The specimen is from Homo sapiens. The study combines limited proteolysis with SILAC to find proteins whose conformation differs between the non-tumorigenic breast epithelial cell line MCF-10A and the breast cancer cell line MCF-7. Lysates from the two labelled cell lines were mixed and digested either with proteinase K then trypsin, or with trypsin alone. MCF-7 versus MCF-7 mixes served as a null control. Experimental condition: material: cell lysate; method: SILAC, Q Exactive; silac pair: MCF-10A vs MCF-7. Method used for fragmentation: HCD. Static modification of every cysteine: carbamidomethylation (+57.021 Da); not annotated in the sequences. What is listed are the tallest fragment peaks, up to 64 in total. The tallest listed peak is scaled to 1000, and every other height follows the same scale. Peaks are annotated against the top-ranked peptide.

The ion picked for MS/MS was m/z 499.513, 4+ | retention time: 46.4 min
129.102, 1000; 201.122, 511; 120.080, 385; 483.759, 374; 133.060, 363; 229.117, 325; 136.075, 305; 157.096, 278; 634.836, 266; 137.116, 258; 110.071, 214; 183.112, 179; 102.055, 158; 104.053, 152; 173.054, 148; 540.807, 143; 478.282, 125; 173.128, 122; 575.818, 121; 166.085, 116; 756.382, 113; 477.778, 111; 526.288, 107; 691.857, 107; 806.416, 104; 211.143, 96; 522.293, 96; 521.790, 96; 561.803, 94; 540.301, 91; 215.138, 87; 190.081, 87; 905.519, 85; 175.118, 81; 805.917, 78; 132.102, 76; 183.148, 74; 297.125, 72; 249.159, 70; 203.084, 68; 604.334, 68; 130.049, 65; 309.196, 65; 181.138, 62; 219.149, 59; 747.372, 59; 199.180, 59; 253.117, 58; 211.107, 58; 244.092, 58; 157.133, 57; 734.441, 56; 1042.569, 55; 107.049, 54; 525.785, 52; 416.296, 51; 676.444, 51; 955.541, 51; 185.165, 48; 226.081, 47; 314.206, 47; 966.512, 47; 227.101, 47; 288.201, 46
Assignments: 175.118 = y1 +R, 288.201 = y2 +L, 416.296 = y3 +K, 676.444 = y5 +FL, 905.519 = y7 +ND, 1042.569 = y8 +H, 521.790 = y8^2+, 634.836 = y10^2+ +PE, 691.857 = y11^2+ +N, 756.382 = y12^2+ +E, 805.917 = y13^2+ +V, 157.096 = b2 +GV, 747.372 = y12-H2O^2+, 129.102 = a2, 102.055 = imm. E, 110.071 = imm. H, 120.080 = imm. F, 522.293 = y8^2+ M+1, 806.416 = y13^2+ M+1
Proposed peptide: GVVEVENPEHNDFLKLR
Estimated probability: 99%
Runners-up: n/a
Explained intensity: 38% | Backbone bonds with an ion: 11 of 16 | Species: Homo sapiens | Precursor neutral mass: 1994.023 Da | Order taken from the database: G1-V2, V3-E4, P8-E9, N11-D12, F13-L14